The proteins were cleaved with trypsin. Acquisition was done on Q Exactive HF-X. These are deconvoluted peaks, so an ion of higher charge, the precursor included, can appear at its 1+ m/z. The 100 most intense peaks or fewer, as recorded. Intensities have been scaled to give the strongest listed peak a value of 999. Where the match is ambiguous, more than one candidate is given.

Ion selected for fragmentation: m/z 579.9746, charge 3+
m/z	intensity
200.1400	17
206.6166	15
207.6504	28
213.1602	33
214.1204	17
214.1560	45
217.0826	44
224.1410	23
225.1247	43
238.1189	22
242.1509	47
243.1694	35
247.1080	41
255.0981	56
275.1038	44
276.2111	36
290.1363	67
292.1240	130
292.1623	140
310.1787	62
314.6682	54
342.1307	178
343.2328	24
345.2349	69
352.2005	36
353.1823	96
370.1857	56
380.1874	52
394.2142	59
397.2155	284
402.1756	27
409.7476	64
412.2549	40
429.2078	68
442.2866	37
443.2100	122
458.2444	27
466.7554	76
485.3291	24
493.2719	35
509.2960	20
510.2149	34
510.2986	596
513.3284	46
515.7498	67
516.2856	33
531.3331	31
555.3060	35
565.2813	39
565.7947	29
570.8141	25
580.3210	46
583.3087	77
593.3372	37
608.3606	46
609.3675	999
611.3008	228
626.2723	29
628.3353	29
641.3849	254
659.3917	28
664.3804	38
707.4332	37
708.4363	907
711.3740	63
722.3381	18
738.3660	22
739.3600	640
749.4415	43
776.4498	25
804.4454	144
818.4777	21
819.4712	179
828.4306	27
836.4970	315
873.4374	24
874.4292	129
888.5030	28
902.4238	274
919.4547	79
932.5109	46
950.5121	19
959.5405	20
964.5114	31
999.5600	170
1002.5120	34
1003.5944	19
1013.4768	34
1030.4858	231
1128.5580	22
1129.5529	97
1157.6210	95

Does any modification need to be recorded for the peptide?
Yes. On the peptide: a heavy SILAC label on R2, phosphorylation on S3 and a heavy SILAC label on R14.

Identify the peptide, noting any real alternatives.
{"LR(+6)S(ph)PAQYQVVLSER(+6)": "secure, 99%"}

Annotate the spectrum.
310.1787 (y2), 397.2155 (y3), 510.2986 (y4), 609.3675 (y5), 708.4363 (y6), 836.4970 (y7), 999.5600 (y8), 276.2111 (b2), 443.2100 (b3), 611.3008 (b5), 739.3600 (b6), 370.1857 (b6^2), 902.4238 (b7), 1030.4858 (b8), 515.7498 (b8^2), 1129.5529 (b9), 565.2813 (b9^2), 380.1874 (y3-NH3), 493.2719 (y4-NH3), 818.4777 (y7-H2O), 819.4712 (y7-NH3), 409.7476 (y7-H2O^2), 555.3060 (y9-H2O^2), 345.2349 (b3-H3PO4), 442.2866 (b4-H3PO4), 513.3284 (b5-H3PO4), 641.3849 (b6-H3PO4), 722.3381 (b6-NH3), 804.4454 (b7-H3PO4), 932.5109 (b8-H3PO4), 466.7554 (b8-H3PO4^2), 516.2856 (b9-H3PO4^2), 583.3087 (a5), 874.4292 (a7), 213.1602 (VL internal), 217.0826 (SE internal)

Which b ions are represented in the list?
b2, b3, b5, b6, b7, b8 and b9.

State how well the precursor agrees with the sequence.
Referenced to the computed m/z of 579.9744, the error is +0.4 ppm.

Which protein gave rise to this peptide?
Nicotinate phosphoribosyltransferase (NAPRT, Q6XQN6), residues 511 to 524.